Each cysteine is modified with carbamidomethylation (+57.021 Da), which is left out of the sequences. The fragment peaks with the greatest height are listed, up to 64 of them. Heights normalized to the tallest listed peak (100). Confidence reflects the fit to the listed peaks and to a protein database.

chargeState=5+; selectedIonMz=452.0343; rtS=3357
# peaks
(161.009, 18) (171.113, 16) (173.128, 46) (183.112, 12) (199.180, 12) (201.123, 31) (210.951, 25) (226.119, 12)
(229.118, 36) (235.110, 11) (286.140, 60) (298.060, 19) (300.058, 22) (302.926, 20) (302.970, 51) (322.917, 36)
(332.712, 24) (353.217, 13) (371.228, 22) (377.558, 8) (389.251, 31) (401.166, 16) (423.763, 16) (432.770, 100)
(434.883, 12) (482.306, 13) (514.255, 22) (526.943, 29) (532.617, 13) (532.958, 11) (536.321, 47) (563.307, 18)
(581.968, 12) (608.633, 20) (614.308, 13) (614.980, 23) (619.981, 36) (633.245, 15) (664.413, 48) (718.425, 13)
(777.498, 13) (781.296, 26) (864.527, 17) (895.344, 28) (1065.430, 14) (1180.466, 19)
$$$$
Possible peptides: {"IDGLDFCRDSNVSLKFNKK": "99%"}
PTMs: only the fixed ones
Calculated mass: 2255.1369 Da
Precursor error: -0.8 ppm
Bond coverage: 11 of 18
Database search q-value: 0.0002
Taxon: Homo sapiens
Neutral mass: 2255.135 Da
Matched peaks:
m/z 432.770: y7^2+
m/z 286.140: b3
m/z 664.413: y5
m/z 536.321: y4
m/z 619.981: y15^3+
m/z 229.118: b2
m/z 389.251: y3
m/z 201.123: a2
m/z 332.712: y5^2+
m/z 514.255: b5
m/z 864.527: y7
m/z 401.166: internal DGLD
m/z 171.113: internal GL
m/z 423.763: y7-H2O^2+
m/z 532.617: y13^3+
m/z 777.498: y6
m/z 482.306: y8^2+

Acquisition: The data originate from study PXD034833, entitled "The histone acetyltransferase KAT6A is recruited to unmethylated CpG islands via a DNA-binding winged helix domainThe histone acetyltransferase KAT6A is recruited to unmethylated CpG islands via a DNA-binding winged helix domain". Sample source (organism): Homo sapiens. Sample details: strain: HEK293; material: cells; extract: FLAG immunoprecipitation. The protease used was trypsin. Fragmentation: HCD; instrument: Q Exactive HF.